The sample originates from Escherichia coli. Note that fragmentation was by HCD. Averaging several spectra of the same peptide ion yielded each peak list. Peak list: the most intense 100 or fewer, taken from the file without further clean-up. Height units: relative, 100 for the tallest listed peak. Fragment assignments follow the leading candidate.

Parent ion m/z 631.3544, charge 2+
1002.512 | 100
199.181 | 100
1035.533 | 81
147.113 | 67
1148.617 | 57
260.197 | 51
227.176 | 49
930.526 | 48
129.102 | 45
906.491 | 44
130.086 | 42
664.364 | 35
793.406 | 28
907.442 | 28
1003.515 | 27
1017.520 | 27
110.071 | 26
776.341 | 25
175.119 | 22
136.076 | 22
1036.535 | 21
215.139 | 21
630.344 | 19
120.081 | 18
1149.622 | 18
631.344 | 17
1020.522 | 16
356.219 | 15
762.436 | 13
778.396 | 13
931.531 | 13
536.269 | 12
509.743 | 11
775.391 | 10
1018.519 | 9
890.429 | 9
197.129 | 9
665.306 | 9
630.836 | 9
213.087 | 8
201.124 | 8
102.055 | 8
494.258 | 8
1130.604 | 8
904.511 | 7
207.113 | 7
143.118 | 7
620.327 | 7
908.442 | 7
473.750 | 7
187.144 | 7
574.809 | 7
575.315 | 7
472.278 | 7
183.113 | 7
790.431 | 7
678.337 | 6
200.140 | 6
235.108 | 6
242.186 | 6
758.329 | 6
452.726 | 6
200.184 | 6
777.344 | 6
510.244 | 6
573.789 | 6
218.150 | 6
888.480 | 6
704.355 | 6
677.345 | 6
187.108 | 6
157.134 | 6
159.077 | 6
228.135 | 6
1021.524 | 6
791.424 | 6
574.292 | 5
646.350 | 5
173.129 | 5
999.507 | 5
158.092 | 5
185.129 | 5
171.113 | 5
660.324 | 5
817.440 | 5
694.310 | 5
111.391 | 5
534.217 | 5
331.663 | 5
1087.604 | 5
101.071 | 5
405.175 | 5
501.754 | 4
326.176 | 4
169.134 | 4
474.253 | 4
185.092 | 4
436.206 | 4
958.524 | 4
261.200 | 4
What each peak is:
y1 147.113
y2 260.197
y4 494.258
y6 664.364
y7 793.406
y8 906.491
y9 1035.533
y10 1148.617
y10(2+) 574.809
b2 227.176
b3 356.219
b9 1002.512
y1-H2O 129.102
y1-NH3 130.086
y2-H2O 242.186
y6-H2O 646.350
y7-H2O 775.391
y8-H2O 888.480
y9-H2O 1017.520
y10-H2O 1130.604
a2 199.181
int GL-CO 143.118
int GL 171.113
int GLPD(na) 405.175
imm. E 102.055
a2 13C 200.184
y2 13C 261.200
y10(2+) 13C 575.315
b9 13C 1003.515
y9-H2O 13C 1018.519
y9 13C 1036.535
y10 13C 1149.622
Best candidate: ILEIEGLPDLK and a sodium ion in place of a proton (+21.982 Da), position not fixed by the fragments
Confidence: confident
From protein: Aconitate hydratase B (acnB, P36683)
Protein's organism: Escherichia coli